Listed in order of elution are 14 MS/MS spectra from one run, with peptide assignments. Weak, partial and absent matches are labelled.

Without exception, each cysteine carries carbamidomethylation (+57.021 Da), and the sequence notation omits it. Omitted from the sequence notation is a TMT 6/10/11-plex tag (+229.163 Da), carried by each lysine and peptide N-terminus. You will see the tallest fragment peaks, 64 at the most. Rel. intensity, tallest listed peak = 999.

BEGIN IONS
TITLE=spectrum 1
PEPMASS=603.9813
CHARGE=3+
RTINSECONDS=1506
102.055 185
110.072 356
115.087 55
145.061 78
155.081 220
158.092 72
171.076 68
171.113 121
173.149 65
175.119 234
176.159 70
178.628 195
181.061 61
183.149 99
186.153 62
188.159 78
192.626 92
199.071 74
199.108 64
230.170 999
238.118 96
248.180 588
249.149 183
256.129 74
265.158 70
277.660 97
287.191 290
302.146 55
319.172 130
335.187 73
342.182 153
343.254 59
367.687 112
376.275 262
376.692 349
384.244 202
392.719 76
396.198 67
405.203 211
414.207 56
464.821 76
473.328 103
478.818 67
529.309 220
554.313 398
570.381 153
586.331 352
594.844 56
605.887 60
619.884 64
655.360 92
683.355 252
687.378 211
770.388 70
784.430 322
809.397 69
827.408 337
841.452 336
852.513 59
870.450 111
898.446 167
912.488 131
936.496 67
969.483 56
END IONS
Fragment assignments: imm E 102.055, int(SG) 145.061, int(GP) 155.081, y1-NH3 158.092, int(P(+15.99)G) 171.076, int(IG) 171.113, y1 175.119, int(PT) 199.108, intact tag 230.170, int(GPT-H2O) 238.118, int(GPT) 256.129, y5^2+ 265.158, b1 287.191, y3-NH3 302.146, y3 319.172, y7-H2O^2+ 335.187, b2 384.244, y8^2+ 392.719, y5 529.309, b4 554.313, y6 586.331, a5 655.360, b5 683.355, y7 687.378, b6 770.388, y8 784.430, b7-H2O 809.397, b7 827.408, y9 841.452, a8 870.450, b8 898.446, y10 912.488, b9 969.483
Call: GPP(+15.99)GESGAAGPTGPIGSR
ID confidence: 75%
Other candidates: none
Neutral mass: 1808.922 Da

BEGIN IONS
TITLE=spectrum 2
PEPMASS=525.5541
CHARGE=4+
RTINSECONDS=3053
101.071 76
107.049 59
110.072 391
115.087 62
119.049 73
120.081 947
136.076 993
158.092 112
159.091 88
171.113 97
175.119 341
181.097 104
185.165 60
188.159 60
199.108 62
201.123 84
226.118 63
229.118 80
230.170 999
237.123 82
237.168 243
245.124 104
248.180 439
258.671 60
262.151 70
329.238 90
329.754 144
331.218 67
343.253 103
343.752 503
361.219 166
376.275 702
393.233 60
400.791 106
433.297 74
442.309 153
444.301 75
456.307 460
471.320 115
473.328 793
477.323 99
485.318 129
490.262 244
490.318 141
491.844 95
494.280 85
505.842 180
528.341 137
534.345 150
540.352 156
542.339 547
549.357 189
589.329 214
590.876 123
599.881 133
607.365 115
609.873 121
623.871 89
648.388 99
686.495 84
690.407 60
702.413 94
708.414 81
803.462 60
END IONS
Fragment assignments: imm Y 136.076, imm W 159.091, intact tag 230.170, y2^2+ 237.168, b1 329.238, b2^2+ 343.752, y1 376.275, y2 473.328, b4^2+ 485.318, b5^2+ 542.339, b6^2+ 623.871, b2 686.495
Call: VKPWNYTYDPK as its M+1 isotope
ID confidence: 99%
Other candidates: none
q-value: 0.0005
Neutral mass: 2098.187 Da (M+1 peak)

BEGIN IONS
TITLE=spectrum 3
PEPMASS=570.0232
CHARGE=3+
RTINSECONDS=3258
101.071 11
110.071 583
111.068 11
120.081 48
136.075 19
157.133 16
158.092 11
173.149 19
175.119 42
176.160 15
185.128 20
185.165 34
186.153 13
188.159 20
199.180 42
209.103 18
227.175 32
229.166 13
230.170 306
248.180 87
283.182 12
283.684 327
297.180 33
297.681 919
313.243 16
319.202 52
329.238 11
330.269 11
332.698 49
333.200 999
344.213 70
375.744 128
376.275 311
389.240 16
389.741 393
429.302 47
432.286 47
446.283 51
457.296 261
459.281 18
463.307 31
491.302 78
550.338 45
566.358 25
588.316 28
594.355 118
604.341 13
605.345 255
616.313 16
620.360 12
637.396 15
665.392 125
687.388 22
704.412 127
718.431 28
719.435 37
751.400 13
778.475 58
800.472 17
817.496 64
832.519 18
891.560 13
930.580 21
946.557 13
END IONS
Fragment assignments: imm H 110.071, int(AL-CO) 157.133, int(AL) 185.128, int(LI-CO) 199.180, int(HA) 209.103, int(LI) 227.175, intact tag 230.170, b3^2+ 297.681, b4^2+ 333.200, b1 344.213, y1 376.275, b5^2+ 389.741, a2 429.302, b6^2+ 446.283, b2 457.296, y2 491.302, a3 566.358, y3-NH3 588.316, b3 594.355, y3 605.345, a4 637.396, b4 665.392, y4-NH3 687.388, y4 704.412, b5 778.475, y5-NH3 800.472, y5 817.496, b6 891.560, y6 930.580
Call: NLHALILVNN(+0.98)K
ID confidence: 99%
Other candidates: none
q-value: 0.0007
Neutral mass: 1707.048 Da

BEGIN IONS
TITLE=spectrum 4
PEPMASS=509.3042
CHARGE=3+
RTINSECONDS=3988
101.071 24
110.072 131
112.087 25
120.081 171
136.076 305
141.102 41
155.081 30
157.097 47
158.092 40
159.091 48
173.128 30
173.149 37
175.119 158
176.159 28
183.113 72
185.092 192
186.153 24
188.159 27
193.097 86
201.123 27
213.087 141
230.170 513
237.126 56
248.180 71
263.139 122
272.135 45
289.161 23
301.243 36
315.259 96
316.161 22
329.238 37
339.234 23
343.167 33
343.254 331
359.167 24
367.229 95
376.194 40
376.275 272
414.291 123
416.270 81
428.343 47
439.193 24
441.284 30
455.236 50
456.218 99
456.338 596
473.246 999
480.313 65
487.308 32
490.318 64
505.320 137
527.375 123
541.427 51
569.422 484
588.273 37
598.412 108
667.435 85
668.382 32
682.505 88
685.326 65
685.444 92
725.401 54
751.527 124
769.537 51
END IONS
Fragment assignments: imm R-NH3 112.087, int(PS-CO) 157.097, y1-NH3 158.092, int(IS-CO) 173.128, y1 175.119, int(IS-H2O) 183.113, int(PS) 185.092, int(IS) 201.123, int(PD) 213.087, intact tag 230.170, y4^2+ 237.126, y2-NH3 272.135, y2 289.161, a1 315.259, y6^2+ 343.167, b1 343.254, y3-NH3 359.167, y3 376.194, a2 428.343, y4-H2O 455.236, y4-NH3 456.218, b2 456.338, y4 473.246, a3 541.427, b3 569.422, y5 588.273, b4 682.505, y6 685.326, b5-H2O 751.527, b5 769.537
Call: LLIISAPDPSNR as its M+1 isotope
ID confidence: 99%
Other candidates: none
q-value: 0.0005
Neutral mass: 1524.891 Da (M+1 peak)

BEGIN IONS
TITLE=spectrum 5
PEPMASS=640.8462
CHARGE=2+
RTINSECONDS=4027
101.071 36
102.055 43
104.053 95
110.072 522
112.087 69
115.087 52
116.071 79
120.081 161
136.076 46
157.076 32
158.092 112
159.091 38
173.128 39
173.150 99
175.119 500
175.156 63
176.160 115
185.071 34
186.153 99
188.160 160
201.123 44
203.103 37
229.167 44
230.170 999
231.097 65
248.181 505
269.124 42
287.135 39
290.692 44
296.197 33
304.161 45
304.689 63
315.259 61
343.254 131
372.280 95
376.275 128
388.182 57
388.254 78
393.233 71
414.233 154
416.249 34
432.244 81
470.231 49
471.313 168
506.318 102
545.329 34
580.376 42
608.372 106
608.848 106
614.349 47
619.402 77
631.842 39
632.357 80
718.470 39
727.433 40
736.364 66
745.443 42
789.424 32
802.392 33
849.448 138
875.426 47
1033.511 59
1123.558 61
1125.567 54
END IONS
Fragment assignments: imm E 102.055, imm M 104.053, imm R-NH3 112.087, y1-NH3 158.092, imm W 159.091, y1 175.119, intact tag 230.170, y2-NH3 287.135, y2 304.161, y3-NH3 388.182, b1 432.244, b2 545.329, b3-H2O 614.349, prec-H2O^2+ 631.842, b3 632.357, b4-H2O 727.433, y6 736.364, b4 745.443, y7 849.448
Call: W(+15.99)ISIMTER
ID confidence: 90%
Other candidates: none
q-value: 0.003
Neutral mass: 1279.678 Da

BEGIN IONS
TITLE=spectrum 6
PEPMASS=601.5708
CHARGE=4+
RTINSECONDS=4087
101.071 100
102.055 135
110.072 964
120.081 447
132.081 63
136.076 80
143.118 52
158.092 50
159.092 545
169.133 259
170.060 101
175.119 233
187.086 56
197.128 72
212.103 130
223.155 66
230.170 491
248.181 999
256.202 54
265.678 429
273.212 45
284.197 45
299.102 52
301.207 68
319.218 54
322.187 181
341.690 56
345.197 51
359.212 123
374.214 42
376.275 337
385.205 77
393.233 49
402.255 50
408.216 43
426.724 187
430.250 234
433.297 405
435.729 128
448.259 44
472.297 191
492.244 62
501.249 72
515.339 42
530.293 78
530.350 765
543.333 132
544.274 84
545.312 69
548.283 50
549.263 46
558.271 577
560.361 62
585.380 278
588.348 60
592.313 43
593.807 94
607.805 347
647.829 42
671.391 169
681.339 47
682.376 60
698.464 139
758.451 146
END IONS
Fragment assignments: imm E 102.055, imm H 110.072, imm F 120.081, imm W 159.092, int(PV-CO) 169.133, int(PV) 197.128, intact tag 230.170, y3^2+ 265.678, b4^2+ 341.690, b1 345.197, y1 376.275, b5^2+ 385.205, b6-H2O^2+ 426.724, y2 433.297, b6^2+ 435.729, b7-H2O^2+ 492.244, b7^2+ 501.249, y3 530.350, b3 545.312, b8-H2O^2+ 549.263, b8^2+ 558.271, b9^2+ 607.805, b10^2+ 681.339, b4 682.376
Call: DVTHSTMNVFWEPVPGK as its M+1 isotope
ID confidence: 99%
Other candidates: none
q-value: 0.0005
Neutral mass: 2402.254 Da (M+1 peak)

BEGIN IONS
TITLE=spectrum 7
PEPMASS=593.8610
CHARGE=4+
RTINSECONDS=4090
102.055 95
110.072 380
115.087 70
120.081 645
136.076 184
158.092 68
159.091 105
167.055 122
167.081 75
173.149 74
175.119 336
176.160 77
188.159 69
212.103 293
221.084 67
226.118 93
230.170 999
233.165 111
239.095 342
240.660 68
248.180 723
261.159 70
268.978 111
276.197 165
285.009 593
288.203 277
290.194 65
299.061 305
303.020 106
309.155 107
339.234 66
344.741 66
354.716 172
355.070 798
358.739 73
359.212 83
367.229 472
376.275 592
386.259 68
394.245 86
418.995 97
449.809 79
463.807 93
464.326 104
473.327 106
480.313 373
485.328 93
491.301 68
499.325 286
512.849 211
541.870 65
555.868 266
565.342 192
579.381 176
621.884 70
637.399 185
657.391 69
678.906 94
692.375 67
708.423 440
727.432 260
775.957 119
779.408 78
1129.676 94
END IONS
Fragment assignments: imm E 102.055, imm H 110.072, imm F 120.081, imm Y 136.076, intact tag 230.170, b2^2+ 358.739, b1 359.212, y1 376.275, b4^2+ 463.807, b5^2+ 499.325, b6^2+ 555.868, b7^2+ 637.399
Call: EKPLALYVFSHNHK as its M+2 isotope
ID confidence: 85%
Other candidates: none
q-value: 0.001
Neutral mass: 2371.415 Da (M+2 peak)

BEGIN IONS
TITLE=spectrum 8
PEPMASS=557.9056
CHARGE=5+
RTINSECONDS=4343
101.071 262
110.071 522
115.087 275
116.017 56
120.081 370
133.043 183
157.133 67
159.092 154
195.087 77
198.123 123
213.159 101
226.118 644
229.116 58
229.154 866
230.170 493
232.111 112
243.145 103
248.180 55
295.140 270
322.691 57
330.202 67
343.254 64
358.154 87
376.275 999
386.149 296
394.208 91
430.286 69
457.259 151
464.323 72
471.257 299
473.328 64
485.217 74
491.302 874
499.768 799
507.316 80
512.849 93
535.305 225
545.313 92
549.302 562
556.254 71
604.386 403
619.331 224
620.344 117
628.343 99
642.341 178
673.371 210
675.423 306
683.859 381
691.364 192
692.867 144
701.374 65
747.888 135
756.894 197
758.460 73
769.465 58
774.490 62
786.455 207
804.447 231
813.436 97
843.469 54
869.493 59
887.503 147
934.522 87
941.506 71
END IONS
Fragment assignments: imm Q 101.071, imm H 110.071, imm C(cam) 133.043, imm W 159.092, int(HG) 195.087, int(PQ-CO) 198.123, int(PQ) 226.118, int(ID) 229.116, intact tag 230.170, y1 376.275, int(PQC) 386.149, b2 430.286, b6^2+ 471.257, int(PQCV) 485.217, y2 491.302, b7^2+ 499.768, b8^2+ 549.302, int(PQCVA) 556.254, y3 604.386, y9-NH3^2+ 628.343, b9^2+ 642.341, y4 675.423, b10-H2O^2+ 683.859, b4 691.364, b10^2+ 692.867, b11-H2O^2+ 747.888, b11^2+ 756.894, y5 774.490, b5 804.447, b12^2+ 813.436, y6 934.522, b6 941.506
Call: SITCIHGVWTQLPQCVAIDK as its M+1 isotope
ID confidence: 99%
Other candidates: none
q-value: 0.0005
Neutral mass: 2784.492 Da (M+1 peak)

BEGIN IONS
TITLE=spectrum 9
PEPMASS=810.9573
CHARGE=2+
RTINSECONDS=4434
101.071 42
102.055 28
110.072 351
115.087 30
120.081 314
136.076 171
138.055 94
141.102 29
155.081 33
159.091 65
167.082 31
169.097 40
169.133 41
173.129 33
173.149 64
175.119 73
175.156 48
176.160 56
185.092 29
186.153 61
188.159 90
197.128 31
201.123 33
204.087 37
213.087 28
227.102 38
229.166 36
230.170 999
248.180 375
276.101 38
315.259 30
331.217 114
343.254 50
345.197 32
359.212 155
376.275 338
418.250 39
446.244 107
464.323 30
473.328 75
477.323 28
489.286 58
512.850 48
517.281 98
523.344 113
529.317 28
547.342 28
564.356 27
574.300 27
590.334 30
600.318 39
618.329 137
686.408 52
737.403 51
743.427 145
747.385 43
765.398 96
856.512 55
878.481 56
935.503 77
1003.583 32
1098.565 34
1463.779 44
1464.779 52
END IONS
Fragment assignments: imm E 102.055, imm F 120.081, imm Y 136.076, intact tag 230.170, a1 331.217, b1 359.212, y1 376.275, a2 418.250, b2 446.244, a3 489.286, b3 517.281, y2 523.344, a4 590.334, b4-H2O 600.318, b4 618.329, y3 686.408, a5 737.403, y4 743.427, b5-H2O 747.385, b5 765.398, y5 856.512, b6 878.481, b7 935.503, y6 1003.583, b8 1098.565
Call: ESATFLGYFK
ID confidence: 99%
Other candidates: none
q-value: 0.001
Neutral mass: 1619.900 Da

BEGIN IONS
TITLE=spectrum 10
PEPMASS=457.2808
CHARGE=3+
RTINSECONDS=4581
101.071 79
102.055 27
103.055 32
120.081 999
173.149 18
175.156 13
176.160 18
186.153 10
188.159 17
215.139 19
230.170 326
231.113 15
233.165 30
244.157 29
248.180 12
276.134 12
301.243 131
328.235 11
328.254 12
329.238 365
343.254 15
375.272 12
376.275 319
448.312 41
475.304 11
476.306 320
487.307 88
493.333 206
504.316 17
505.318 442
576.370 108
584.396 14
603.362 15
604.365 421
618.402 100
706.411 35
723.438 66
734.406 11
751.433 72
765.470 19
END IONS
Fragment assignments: imm Q 101.071, imm E 102.055, imm F 120.081, intact tag 230.170, y2-H2O^2+ 244.157, int(FQ) 276.134, a1 301.243, b1 329.238, y1 376.275, a2 448.312, b2 476.306, y2-H2O 487.307, y2 505.318, a3 576.370, b3 604.365, y3 618.402, a4 723.438, b4-NH3 734.406, b4 751.433, y4 765.470
Call: VFQFLEK as its M+1 isotope
ID confidence: 99%
Other candidates: none
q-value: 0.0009
Neutral mass: 1368.821 Da (M+1 peak)

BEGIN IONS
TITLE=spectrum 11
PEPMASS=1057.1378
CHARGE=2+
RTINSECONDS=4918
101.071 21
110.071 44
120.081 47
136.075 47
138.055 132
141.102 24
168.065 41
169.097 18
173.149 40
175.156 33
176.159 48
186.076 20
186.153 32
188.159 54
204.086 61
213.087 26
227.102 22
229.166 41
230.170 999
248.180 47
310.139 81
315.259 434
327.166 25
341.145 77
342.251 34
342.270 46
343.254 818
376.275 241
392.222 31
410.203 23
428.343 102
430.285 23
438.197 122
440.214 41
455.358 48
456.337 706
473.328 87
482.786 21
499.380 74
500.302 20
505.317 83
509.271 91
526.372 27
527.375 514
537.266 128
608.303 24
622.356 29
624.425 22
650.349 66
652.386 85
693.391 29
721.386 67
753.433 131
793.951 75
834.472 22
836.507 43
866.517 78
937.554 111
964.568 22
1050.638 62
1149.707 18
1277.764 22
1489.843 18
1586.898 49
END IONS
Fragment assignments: imm Q 101.071, imm F 120.081, int(AP-CO) 141.102, int(AP) 169.097, int(PD) 213.087, intact tag 230.170, int(PPD) 310.139, a1 315.259, int(PDQ) 341.145, b1 343.254, y1 376.275, a2 428.343, int(PPDQ) 438.197, int(PDQV) 440.214, b2 456.337, a3 499.380, y2 505.317, b3 527.375, int(PPDQV) 537.266, b4 624.425, int(PPDQVI) 650.349, y3 652.386, y4 753.433, y12^2+ 793.951, b6 836.507, y5 866.517, y6 937.554, b7 964.568, y7 1050.638, y8 1149.707, y9 1277.764, y11 1489.843, y12 1586.898
Call: IIAPPDQVIALTFEK
ID confidence: 99%
Other candidates: none
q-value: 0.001
Neutral mass: 2112.261 Da

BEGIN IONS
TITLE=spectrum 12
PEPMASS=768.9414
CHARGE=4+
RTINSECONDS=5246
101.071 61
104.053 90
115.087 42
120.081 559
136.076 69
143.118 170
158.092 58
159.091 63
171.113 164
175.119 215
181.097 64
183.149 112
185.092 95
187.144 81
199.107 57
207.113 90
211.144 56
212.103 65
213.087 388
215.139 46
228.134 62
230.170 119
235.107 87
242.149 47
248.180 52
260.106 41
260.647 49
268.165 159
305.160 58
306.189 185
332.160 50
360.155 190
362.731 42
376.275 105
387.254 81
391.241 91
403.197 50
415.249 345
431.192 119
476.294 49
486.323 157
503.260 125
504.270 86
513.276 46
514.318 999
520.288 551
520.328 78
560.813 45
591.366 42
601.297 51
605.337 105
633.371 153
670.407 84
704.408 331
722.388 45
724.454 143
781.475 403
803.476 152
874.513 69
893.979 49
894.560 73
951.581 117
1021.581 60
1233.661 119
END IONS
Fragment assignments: imm Y 136.076, intact tag 230.170, y1 376.275, b7-H2O^2+ 504.270, b7^2+ 513.276, y3 520.328, b8-H2O^2+ 560.813, y4 591.366, b9^2+ 605.337, b13^2+ 803.476
Call: LHLETDSLALVALGALDTALYAAGSK as its M+1 isotope
ID confidence: 60%
Other candidates: none
Neutral mass: 3071.736 Da (M+1 peak)

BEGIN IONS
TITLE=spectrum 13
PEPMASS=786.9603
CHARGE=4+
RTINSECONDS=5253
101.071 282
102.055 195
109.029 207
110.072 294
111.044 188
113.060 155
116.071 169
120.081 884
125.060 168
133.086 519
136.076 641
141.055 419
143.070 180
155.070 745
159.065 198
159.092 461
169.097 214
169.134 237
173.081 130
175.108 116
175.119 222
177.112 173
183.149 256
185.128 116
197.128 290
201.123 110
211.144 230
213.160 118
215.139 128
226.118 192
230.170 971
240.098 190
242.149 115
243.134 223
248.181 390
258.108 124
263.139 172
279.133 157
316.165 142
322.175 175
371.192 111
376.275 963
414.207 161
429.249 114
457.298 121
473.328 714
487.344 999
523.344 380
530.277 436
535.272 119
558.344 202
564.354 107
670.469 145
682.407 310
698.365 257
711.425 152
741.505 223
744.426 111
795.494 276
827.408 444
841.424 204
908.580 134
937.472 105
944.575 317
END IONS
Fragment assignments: imm F 120.081, imm Y 136.076, int(PGA) 226.118, intact tag 230.170, int(GAL) 242.149, y1 376.275, b2 457.298, y2 523.344, b5 682.407, y4 711.425, b6 795.494, b7 908.580
Call: LNPGALLPVLTDPALNDLYVISTFK as its M+2 isotope
ID confidence: 85%
Other candidates: none
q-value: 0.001
Neutral mass: 3143.812 Da (M+2 peak)

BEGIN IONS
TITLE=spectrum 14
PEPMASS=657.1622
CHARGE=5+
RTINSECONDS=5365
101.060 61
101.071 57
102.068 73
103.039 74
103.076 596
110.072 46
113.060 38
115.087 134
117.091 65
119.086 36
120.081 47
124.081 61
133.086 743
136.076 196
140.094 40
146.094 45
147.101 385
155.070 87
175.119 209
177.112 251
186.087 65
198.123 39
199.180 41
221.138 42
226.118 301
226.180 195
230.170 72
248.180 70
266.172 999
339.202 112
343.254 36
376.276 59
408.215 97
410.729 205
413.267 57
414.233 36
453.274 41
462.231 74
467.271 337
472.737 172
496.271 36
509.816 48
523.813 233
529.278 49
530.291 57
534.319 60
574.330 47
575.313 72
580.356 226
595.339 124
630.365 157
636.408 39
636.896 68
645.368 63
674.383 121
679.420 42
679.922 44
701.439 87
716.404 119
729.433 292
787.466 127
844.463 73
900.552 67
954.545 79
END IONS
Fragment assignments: imm Q 101.071, imm H 110.072, imm Y 136.076, y1 175.119, intact tag 230.170, int(PQL) 339.202, b5^2+ 410.729, b6^2+ 467.271, b2 496.271, b7^2+ 523.813, y5 574.330, b8^2+ 580.356, b3 595.339, b9^2+ 636.896, y6 645.368, b4-H2O 674.383, y7 716.404, y8 844.463
Call: EHVPQLLLLLTAGQSEDSYLQAANALTR as its M+1 isotope
ID confidence: 90%
Other candidates: none
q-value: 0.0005
Neutral mass: 3280.775 Da (M+1 peak)

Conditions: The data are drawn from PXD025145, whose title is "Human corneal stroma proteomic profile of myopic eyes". Sample origin: Homo sapiens. Recorded for this sample: run type: fraction series; material: corneal stroma tissue (surgical lenticule); clinical group: myopia; tmt channels: low myopia (3 pools) and high myopia (3 pools); fraction: fraction 14. Proteins were subjected to digestion with trypsin. How were the spectra acquired? On Q Exactive, using HCD.